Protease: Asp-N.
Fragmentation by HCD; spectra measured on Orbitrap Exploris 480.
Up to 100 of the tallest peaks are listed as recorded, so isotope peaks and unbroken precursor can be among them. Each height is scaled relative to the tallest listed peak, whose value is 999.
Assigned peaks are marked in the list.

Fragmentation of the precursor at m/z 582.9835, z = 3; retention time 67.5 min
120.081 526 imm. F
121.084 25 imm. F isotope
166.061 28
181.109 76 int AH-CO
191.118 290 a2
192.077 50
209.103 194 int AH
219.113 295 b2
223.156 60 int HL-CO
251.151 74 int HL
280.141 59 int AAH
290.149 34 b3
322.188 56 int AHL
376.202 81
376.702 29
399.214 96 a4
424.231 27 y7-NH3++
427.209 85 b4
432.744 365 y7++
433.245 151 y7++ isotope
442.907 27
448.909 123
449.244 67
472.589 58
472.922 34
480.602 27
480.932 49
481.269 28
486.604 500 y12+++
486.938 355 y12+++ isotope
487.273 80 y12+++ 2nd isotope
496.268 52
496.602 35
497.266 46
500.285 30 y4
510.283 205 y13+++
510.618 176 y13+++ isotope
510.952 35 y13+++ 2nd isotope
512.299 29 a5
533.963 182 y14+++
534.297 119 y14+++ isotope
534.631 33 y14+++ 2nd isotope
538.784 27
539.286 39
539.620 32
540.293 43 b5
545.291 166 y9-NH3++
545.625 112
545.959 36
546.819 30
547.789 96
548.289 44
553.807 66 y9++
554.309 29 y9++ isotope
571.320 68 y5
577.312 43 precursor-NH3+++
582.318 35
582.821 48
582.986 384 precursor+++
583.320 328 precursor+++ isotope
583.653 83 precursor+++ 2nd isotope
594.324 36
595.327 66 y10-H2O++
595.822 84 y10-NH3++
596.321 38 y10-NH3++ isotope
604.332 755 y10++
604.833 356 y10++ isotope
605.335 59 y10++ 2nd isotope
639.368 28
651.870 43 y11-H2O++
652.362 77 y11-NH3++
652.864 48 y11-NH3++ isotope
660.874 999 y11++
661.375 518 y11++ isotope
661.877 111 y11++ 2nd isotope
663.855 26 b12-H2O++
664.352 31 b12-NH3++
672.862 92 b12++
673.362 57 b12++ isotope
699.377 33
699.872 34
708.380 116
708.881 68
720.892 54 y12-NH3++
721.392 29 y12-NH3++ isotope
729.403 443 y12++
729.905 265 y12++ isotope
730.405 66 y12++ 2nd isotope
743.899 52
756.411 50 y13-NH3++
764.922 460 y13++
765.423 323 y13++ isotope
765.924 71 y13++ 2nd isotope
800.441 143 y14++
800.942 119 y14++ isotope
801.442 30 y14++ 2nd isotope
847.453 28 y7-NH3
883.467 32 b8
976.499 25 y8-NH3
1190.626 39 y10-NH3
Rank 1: FAAHLTLEHRAPRDL, 0.99
PTMs: none
Formula: C78H123N25O21
Error: -2.2 ppm
Share of listed intensity explained: 87%
Backbone bonds with an ion: 10 of 14
Peptide ends: one end was not made by the enzyme
Residues the ladder does not order: L7-E8, H9-R10, R13-L15